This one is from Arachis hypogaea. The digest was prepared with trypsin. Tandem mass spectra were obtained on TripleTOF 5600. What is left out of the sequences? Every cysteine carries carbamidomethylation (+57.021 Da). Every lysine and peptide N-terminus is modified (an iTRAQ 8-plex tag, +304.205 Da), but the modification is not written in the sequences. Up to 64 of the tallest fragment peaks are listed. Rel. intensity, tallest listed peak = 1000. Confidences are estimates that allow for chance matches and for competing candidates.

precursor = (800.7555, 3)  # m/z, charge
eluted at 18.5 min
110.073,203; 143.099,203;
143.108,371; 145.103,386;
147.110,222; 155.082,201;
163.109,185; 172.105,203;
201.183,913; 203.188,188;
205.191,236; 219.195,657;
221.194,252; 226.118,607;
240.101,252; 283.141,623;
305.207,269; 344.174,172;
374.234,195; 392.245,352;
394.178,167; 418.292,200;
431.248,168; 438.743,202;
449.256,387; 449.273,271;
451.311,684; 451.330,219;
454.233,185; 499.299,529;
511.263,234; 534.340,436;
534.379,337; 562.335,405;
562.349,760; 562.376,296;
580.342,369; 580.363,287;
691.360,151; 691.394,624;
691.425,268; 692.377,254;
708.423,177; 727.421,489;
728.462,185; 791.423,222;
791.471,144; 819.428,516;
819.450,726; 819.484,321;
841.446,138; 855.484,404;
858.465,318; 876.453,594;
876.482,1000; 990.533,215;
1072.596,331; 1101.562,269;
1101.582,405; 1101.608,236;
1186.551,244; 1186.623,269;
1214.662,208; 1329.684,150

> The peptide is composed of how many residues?
Residues: 16.

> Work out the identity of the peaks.
451.311	y1 +K
580.363	y2 +E
727.421	y3 +F
855.484	y4 +Q
392.245	b1 +S
449.273	b2 +G
562.349	b3 +I
691.394	b4 +E
819.450	b5 +Q
876.482	b6 +G
1101.582	b8 +PQ
1214.662	b9 +I
1329.684	b10 +D
431.248	b2-H2O
858.465	b6-H2O
283.141	internal QGP
454.233	internal PQID

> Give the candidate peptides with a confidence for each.
SGIEQGPQIDSEQFEK
Confidence: 99%
Other possibilities: none